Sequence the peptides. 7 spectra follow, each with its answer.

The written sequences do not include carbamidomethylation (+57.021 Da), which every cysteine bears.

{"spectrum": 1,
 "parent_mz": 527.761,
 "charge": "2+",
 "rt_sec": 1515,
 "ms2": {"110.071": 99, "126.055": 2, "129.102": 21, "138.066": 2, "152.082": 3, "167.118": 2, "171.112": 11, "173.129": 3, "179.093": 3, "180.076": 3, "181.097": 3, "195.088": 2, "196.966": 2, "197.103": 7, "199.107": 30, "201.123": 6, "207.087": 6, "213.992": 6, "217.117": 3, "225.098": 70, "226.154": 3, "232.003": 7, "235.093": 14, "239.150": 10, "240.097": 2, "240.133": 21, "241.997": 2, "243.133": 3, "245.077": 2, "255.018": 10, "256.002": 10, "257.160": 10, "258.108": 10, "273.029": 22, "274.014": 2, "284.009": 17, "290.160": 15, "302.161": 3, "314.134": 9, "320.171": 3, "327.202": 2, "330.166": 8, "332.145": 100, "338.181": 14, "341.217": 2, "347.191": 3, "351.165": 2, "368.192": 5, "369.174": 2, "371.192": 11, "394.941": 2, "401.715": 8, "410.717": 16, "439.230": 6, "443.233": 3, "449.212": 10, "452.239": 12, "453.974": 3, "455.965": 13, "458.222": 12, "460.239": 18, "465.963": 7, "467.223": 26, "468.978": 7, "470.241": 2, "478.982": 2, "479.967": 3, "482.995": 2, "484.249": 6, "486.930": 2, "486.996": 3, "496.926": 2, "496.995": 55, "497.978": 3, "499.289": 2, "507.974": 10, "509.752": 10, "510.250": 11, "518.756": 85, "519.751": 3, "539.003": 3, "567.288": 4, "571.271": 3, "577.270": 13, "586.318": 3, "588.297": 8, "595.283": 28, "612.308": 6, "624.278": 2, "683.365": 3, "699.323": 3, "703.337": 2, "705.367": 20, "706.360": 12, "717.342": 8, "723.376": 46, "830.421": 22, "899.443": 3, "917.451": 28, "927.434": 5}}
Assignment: HSLEQKPTD (prob. 0.99)
Calculated mass: 1053.5091 Da
Bond coverage: 7 of 8
Peak assignments: 110.071: immonium H, 171.112: int. PT-CO, 173.129: int. SL-CO, 181.097: int. PT-H2O, 197.103: a2, 199.107: int. PT, 201.123: int. SL, 207.087: b2-H2O, 225.098: b2, 226.154: int. KP, 235.093: y2, 240.097: int. EQ-H2O, 243.133: int. LE, 257.160: int. QK, 258.108: int. EQ, 314.134: y3-H2O, 320.171: b3-H2O, 327.202: int. KPT, 330.166: int. SLE, 332.145: y3, 338.181: b3, 371.192: int. LEQ, 401.715: b7-H2O^2, 410.717: b7^2, 439.230: a4, 449.212: b4-H2O, 452.239: b8-H2O^2, 458.222: int. SLEQ, 460.239: y4, 467.223: b4, 499.289: int. LEQK, 518.756: precursor-H2O^2, 567.288: a5, 571.271: y5-NH3, 577.270: b5-H2O, 588.297: y5, 595.283: b5, 699.323: y6-H2O, 705.367: b6-H2O, 717.342: y6, 723.376: b6, 830.421: y7, 899.443: y8-H2O, 917.451: y8

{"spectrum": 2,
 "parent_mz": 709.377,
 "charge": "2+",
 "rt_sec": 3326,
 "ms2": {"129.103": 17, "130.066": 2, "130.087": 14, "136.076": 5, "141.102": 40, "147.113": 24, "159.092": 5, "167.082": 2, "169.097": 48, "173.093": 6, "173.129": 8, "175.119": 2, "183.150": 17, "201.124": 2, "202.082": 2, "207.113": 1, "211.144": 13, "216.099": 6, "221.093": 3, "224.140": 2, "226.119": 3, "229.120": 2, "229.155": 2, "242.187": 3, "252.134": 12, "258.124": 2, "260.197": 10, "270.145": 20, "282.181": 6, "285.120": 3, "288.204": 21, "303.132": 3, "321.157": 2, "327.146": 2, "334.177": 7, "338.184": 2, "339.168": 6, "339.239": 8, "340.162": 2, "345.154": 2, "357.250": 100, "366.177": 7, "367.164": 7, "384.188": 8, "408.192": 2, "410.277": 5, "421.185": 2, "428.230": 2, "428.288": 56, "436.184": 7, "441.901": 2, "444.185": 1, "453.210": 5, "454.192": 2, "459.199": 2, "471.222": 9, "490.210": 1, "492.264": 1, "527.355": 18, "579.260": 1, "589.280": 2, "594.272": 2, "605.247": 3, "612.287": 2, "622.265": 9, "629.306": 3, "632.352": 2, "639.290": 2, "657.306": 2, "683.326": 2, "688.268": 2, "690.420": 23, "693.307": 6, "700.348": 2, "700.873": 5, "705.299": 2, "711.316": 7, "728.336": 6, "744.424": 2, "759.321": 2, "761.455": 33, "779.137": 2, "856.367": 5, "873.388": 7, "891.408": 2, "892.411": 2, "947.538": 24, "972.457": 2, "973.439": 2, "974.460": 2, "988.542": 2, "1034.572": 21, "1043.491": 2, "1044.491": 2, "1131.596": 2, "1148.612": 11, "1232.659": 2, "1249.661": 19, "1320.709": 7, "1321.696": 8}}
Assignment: PATNSWAYVAPLK (prob. 0.99)
Calculated mass: 1416.7402 Da
Bond coverage: 12 of 12
Peak assignments: 129.103: y1-H2O, 130.087: y1-NH3, 136.076: immonium Y, 141.102: a2, 147.113: y1, 159.092: immonium W, 169.097: b2, 173.093: int. AT, 183.150: int. PL-CO, 202.082: int. NS, 211.144: int. PL, 216.099: int. TN, 242.187: y2-H2O, 252.134: b3-H2O, 258.124: int. WA, 260.197: y2, 270.145: b3, 282.181: int. APL, 285.120: int. TNS-H2O, 303.132: int. TNS, 327.146: int. SWA-H2O, 334.177: int. AYV, 339.239: y3-H2O, 345.154: int. SWA, 357.250: y3, 366.177: b4-H2O, 367.164: b4-NH3, 384.188: b4, 410.277: y4-H2O, 421.185: int. WAY, 428.288: y4, 453.210: b5-H2O, 454.192: b5-NH3, 459.199: int. NSWA, 471.222: b5, 527.355: y5, 629.306: a6, 639.290: b6-H2O, 657.306: b6, 690.420: y6, 711.316: b7-NH3, 728.336: b7, 744.424: y7-NH3, 761.455: y7, 873.388: b8-H2O, 891.408: b8, 892.411: b8 isotope, 947.538: y8, 972.457: b9-H2O, 973.439: b9-NH3, 1034.572: y9, 1043.491: b10-H2O, 1044.491: b10-H2O isotope, 1148.612: y10, 1249.661: y11, 1320.709: y12

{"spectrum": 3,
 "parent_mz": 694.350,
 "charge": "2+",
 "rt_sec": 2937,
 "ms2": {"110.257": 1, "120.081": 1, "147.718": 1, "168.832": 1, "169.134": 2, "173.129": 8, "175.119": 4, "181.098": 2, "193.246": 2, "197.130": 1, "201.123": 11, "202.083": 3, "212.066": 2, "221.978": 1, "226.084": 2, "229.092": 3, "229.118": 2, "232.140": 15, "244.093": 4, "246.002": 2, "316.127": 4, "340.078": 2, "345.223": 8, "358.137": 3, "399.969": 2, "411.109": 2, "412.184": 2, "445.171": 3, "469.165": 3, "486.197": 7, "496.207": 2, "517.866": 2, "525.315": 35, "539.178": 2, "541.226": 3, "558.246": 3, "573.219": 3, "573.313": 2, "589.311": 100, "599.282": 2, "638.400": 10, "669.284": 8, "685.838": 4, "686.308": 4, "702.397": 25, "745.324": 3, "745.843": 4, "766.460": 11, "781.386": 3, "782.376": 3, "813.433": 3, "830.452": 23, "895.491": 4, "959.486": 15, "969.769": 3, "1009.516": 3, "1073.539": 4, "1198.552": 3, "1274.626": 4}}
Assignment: ISNNEQLPM(ox)LGR (prob. 0.99)
Calculated mass: 1386.6925 Da
Bond coverage: 10 of 11
Peak assignments: 173.129: a2, 175.119: y1, 201.123: b2, 202.083: int. SN, 226.084: int. NE-H2O, 229.092: int. NN, 232.140: y2, 244.093: int. NE, 316.127: int. SNN, 345.223: y3, 358.137: int. NNE, 412.184: b4-NH3, 445.171: int. SNNE, 486.197: int. NNEQ, 525.315: y5-CH4SO, 541.226: b5-NH3, 558.246: b5, 589.311: y5, 638.400: y6-CH4SO, 669.284: b6-NH3, 685.838: precursor-NH3^2, 686.308: b6, 702.397: y6, 766.460: y7-CH4SO, 781.386: b7-H2O, 782.376: b7-NH3, 813.433: y7-NH3, 830.452: y7, 959.486: y8, 1073.539: y9, 1274.626: y11

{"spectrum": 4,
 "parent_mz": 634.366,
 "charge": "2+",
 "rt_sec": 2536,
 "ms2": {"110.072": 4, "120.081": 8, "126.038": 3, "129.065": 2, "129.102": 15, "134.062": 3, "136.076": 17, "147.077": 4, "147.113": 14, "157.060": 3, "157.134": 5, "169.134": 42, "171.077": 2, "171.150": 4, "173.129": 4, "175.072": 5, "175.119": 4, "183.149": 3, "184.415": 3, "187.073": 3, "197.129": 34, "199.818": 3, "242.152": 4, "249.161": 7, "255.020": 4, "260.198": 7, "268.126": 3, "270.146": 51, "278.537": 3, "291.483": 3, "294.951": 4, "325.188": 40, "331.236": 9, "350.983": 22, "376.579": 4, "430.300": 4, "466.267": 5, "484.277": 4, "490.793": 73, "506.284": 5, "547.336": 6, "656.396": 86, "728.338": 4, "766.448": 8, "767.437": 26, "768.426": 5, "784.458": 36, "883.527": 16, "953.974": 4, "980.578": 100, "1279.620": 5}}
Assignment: SSLPVQPEVALK (prob. 0.99)
Calculated mass: 1266.7184 Da
Bond coverage: 9 of 11
Peak assignments: 129.102: y1-H2O, 147.077: a2, 147.113: y1, 157.060: b2-H2O, 169.134: int. PV-CO, 175.072: b2, 197.129: int. PV, 260.198: y2, 270.146: b3-H2O, 325.188: int. PVQ, 331.236: y3, 430.300: y4, 466.267: b5-H2O, 484.277: b5, 490.793: y9^2, 547.336: y10^2, 656.396: y6, 766.448: y7-H2O, 767.437: y7-NH3, 784.458: y7, 883.527: y8, 980.578: y9

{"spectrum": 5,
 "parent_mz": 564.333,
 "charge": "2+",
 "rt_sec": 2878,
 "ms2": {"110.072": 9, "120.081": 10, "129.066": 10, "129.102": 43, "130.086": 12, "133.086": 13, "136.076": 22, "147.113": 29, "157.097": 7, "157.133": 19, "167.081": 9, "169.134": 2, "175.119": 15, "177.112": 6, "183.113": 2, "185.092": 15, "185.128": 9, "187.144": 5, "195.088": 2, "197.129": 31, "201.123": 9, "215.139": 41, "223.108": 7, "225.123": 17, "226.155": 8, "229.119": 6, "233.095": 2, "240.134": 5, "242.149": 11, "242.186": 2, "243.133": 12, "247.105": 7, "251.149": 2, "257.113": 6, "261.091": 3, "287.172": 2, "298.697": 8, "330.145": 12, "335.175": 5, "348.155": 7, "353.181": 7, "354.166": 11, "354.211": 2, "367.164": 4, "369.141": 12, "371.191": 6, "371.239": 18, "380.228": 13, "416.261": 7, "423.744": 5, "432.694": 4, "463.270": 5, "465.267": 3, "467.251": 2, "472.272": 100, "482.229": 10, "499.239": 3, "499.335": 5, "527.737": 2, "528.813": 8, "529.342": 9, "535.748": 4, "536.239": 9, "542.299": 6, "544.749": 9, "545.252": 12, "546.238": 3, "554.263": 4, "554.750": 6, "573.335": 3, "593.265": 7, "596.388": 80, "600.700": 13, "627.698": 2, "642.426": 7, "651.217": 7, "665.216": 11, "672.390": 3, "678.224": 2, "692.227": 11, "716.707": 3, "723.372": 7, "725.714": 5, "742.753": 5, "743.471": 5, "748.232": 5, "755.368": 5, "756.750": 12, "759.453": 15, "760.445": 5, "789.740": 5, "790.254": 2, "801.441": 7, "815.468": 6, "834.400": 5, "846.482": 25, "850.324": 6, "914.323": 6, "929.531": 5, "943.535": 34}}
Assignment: ALPSYPKPVR (prob. 0.99)
Calculated mass: 1126.6499 Da
Bond coverage: 8 of 9
Peak assignments: 136.076: immonium Y, 157.133: a2, 175.119: y1, 185.128: b2, 298.697: y5^2, 330.145: int. PSY-H2O, 348.155: int. PSY, 354.211: y3-NH3, 371.239: y3, 380.228: y6^2, 423.744: y7^2, 463.270: y8-H2O^2, 472.272: y8^2, 499.335: y4, 528.813: y9^2, 596.388: y5, 759.453: y6, 846.482: y7, 943.535: y8

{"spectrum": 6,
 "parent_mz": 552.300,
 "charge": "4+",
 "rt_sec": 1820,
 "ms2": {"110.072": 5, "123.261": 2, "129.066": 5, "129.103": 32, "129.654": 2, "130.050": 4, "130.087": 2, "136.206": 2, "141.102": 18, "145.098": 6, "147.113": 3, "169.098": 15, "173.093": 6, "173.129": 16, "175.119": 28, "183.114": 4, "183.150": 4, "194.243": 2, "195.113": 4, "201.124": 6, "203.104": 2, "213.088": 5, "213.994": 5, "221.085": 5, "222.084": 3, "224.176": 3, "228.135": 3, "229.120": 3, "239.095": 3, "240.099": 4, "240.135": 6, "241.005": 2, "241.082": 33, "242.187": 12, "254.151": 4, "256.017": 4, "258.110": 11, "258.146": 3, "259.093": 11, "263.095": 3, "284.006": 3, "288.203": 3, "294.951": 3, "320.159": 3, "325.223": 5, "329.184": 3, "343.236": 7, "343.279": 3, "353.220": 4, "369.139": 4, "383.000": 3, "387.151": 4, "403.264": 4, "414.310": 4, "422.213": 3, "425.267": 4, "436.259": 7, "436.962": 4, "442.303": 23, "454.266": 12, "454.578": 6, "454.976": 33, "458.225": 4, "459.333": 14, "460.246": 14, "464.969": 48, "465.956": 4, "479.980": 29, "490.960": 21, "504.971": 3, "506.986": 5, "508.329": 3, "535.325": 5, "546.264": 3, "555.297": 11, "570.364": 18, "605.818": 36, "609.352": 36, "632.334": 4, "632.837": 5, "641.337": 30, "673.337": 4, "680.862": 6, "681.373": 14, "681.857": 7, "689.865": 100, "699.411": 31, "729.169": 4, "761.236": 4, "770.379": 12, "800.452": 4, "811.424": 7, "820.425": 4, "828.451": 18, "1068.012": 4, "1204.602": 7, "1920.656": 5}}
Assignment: KLTVQEEPATTNREPSHIR (prob. 0.90)
Calculated mass: 2205.1502 Da
Bond coverage: 13 of 18
Peak assignments: 110.072: immonium H, 141.102: int. PA-CO, 145.098: int. AT-CO, 169.098: int. PA, 173.093: int. AT, 173.129: int. TV-CO, 175.119: y1, 183.114: int. TV-H2O, 201.124: int. TV, 203.104: int. TT, 224.176: b2-H2O, 228.135: int. VQ, 240.099: int. QE-H2O, 241.082: int. EE-H2O, 242.187: b2, 258.110: int. QE, 259.093: int. EE, 288.203: y2, 325.223: b3-H2O, 329.184: int. TVQ, 343.236: b3, 387.151: int. QEE, 414.310: a4, 425.267: y3, 442.303: b4, 458.225: int. TVQE, 460.246: y12^3, 555.297: y9^2, 570.364: b5, 605.818: y10^2, 609.352: y5, 632.334: y11-H2O^2, 632.837: y11-H2O^2 isotope, 641.337: y11^2, 680.862: y12-H2O^2, 689.865: y12^2, 699.411: b6, 800.452: a7, 811.424: b7-NH3, 828.451: b7

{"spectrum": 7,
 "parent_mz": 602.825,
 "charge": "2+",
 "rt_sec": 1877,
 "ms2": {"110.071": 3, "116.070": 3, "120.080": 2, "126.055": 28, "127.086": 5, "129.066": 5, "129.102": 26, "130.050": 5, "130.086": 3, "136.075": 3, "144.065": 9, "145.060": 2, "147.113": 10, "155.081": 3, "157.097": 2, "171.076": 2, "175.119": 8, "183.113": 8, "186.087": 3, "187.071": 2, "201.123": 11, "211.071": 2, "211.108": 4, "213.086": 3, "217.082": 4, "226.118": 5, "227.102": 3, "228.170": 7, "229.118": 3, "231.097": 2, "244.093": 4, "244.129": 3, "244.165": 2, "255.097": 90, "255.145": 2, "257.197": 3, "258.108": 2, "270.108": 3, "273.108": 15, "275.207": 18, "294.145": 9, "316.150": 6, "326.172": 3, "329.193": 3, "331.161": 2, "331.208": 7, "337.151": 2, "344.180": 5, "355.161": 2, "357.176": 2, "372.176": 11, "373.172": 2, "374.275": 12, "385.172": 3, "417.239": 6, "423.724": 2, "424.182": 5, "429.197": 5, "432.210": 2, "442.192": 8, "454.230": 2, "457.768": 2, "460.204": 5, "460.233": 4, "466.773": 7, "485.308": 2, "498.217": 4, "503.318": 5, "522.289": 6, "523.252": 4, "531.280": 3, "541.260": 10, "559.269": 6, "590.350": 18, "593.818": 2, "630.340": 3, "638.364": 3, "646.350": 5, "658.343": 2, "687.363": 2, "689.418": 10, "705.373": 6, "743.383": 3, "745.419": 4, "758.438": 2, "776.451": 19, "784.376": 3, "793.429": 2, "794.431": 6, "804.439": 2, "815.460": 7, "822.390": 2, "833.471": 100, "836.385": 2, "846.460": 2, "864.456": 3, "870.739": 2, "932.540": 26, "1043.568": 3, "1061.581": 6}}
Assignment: (ac)-TEVGSVSEVKK (prob. 0.99)
Calculated mass: 1203.6347 Da
Bond coverage: 10 of 10
Peak assignments: 116.070: a1, 129.102: y1-H2O, 130.086: y1-NH3, 144.065: b1, 145.060: int. GS, 147.113: y1, 157.097: int. VG, 201.123: int. EV-CO, 211.108: int. EV-H2O, 217.082: int. SE, 226.118: int. VGS-H2O, 228.170: int. VK, 229.118: int. EV, 244.129: int. VGS, 255.097: b2-H2O, 257.197: y2-H2O, 273.108: b2, 275.207: y2, 316.150: int. VSE, 331.161: int. GSVS, 344.180: a3, 372.176: b3, 373.172: int. EVGS, 374.275: y3, 417.239: y8^2, 429.197: b4, 457.768: y9-H2O^2, 466.773: y9^2, 485.308: y4-H2O, 498.217: b5-H2O, 503.318: y4, 522.289: y10-H2O^2, 590.350: y5, 593.818: precursor-H2O^2, 689.418: y6, 758.438: y7-H2O, 776.451: y7, 815.460: y8-H2O, 833.471: y8, 932.540: y9, 1043.568: y10-H2O, 1061.581: y10

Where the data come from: The sample originates from Homo sapiens. Precursor fragmentation: HCD.